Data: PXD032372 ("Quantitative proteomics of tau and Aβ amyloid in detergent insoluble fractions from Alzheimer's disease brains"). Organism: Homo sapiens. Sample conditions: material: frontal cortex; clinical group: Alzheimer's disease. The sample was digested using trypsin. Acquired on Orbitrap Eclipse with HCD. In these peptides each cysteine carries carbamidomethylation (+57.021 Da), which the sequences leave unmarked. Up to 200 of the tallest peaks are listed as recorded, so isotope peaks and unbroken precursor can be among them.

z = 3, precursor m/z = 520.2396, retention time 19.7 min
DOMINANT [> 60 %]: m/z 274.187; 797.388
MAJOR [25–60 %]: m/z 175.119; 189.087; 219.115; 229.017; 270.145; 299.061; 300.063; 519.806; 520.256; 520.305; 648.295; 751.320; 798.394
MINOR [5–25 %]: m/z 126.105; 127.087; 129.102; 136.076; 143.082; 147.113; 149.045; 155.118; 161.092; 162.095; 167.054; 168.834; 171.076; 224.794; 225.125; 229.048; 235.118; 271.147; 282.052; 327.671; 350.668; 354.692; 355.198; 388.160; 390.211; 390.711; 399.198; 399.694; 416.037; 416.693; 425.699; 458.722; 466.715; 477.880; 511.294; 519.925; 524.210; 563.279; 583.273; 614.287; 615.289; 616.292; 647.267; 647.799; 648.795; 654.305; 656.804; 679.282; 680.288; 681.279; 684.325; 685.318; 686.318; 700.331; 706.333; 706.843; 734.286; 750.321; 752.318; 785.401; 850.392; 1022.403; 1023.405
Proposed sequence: M[Oxidation]VQSYHPHSSDVR
Match probability: 0.99
PTMs: oxidation on M1
Chemical formula: C65H99N21O22S
Theoretical neutral mass: 1557.6994 Da
Bonds covered: 7 of 12
Protein's organism: Homo sapiens
Measured neutral mass: 1557.697 Da
Labelled peaks:
y1	175.119
y2	274.187
y5	563.279
y6	700.331
y6(2+)	350.668
y7	797.388
y7(2+)	399.198
y11(2+)	656.804
y12(2+)	706.333
y8-H2O(2+)	458.722
y11-H2O(2+)	647.799
y11-NH3(2+)	648.295
a2	219.115
internal SYH	388.160
internal PHSSD	524.210
Y immonium	136.076
y11-NH3(2+) M+1	648.795
y7 M+1	798.394